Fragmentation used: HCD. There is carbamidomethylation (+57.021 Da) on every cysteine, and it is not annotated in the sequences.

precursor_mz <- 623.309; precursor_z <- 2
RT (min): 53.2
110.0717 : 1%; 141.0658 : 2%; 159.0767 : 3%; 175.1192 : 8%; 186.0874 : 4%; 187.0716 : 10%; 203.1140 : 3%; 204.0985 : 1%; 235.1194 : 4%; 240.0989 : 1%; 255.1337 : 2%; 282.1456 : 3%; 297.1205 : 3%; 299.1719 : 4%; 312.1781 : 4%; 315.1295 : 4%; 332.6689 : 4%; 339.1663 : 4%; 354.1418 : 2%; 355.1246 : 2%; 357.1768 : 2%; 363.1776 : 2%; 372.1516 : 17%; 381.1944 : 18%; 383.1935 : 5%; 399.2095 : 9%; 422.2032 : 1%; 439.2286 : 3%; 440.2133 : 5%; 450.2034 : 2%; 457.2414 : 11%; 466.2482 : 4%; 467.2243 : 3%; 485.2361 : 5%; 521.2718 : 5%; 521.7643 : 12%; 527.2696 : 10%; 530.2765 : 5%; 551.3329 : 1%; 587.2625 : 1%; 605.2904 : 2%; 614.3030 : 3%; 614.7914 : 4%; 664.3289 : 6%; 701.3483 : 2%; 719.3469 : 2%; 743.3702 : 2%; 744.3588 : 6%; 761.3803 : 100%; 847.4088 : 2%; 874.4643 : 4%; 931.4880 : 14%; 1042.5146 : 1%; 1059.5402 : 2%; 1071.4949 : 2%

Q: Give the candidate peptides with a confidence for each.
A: GEQGLPHQSHR (firm)

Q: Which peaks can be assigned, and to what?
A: y(1) (175.1192), y(2) (312.1781), y(3) (399.2095), y(4) (527.2696), y(5) (664.3289), y(5)^2 (332.6689), y(6) (761.3803), y(6)^2 (381.1944), y(7) (874.4643), y(8) (931.4880), y(8)^2 (466.2482), y(9) (1059.5402), y(9)^2 (530.2765), b(2) (187.0716), b(3) (315.1295), b(4) (372.1516), b(5) (485.2361), b(7) (719.3469), b(8) (847.4088), b(10) (1071.4949), y(6)-H2O (743.3702), y(6)-NH3 (744.3588), y(8)-H2O^2 (457.2414), y(9)-NH3 (1042.5146), y(9)-H2O^2 (521.2718), y(9)-NH3^2 (521.7643), b(3)-H2O (297.1205), b(4)-H2O (354.1418), b(4)-NH3 (355.1246), b(5)-H2O (467.2243), a(2) (159.0767), prec-H2O^2 (614.3030), prec-NH3^2 (614.7914), int QG (186.0874), int PH (235.1194), int QGL (299.1719), int PHQ (363.1776), imm(H) (110.0717)

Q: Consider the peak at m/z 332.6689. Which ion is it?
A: m/z 332.6689 represents y(5)^2, namely the last 5 residues (HQSHR), charge 2+.

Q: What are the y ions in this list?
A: y1, y2, y3, y4, y5, y6, y7, y8 and y9.